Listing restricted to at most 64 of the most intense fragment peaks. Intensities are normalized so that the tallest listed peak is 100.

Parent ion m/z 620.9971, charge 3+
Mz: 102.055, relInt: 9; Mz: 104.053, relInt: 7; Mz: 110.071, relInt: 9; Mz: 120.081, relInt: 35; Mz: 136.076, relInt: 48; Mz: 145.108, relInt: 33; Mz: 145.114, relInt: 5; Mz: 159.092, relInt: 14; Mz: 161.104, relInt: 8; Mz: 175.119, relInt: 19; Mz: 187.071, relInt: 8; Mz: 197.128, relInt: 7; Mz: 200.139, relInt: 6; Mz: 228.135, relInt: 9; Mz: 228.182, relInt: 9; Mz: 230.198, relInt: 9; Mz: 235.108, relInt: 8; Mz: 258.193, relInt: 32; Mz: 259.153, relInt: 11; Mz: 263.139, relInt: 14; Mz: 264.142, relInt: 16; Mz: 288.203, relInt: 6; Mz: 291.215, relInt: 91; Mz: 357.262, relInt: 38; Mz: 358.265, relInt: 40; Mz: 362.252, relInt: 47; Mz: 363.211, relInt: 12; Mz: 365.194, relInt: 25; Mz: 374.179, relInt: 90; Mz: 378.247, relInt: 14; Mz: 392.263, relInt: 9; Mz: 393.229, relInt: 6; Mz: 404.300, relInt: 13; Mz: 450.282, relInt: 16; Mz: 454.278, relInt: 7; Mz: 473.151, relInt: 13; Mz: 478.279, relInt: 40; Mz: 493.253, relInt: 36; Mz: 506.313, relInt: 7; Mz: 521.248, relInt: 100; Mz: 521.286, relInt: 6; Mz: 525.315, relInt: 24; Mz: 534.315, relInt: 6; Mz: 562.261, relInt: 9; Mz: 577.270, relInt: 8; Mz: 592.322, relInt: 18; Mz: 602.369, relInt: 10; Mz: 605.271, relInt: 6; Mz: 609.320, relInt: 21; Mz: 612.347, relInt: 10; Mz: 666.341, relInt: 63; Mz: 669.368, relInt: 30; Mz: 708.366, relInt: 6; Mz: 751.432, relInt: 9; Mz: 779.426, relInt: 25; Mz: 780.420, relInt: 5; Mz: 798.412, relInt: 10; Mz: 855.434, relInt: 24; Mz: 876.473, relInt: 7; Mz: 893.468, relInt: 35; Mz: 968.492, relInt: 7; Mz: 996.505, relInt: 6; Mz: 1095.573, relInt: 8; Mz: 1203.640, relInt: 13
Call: (itraq4)-GYIMGINLGEGSYAK(itraq4) (0.99)
Modifications: an iTRAQ 4-plex tag on the N-terminus and an iTRAQ 4-plex tag on K15; Molecular formula: C78[13C]6H133N19[15N]2O24S; Calculated monoisotopic mass: 1859.9695 Da; Precursor mass error: -0.0 ppm; Cleavages seen: 13 of 14; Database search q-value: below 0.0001; Residues the ladder does not order: G1-Y2
Explained peaks: 291.215 y1, 666.341 b5, 136.076 imm Y, 362.252 y2, 478.279 b3, 893.468 b7, 145.108 cleaved tag, 669.368 y5, 779.426 b6, 365.194 b2, 525.315 y3, 855.434 y7, 609.320 b4, 450.282 a3, 612.347 y4, 798.412 y6, 228.135 internal IN, 102.055 imm E, 751.432 a6, 235.108 internal YA, 187.071 internal GE, 104.053 imm M, 200.139 internal IN-CO

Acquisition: In terms of species, the sample is from Mus musculus. Conditions of this sample: material: sperm; itraq mix: Cmtm4 knockout and wild type. The proteins underwent trypsin digestion. Spectrometer: Q Exactive.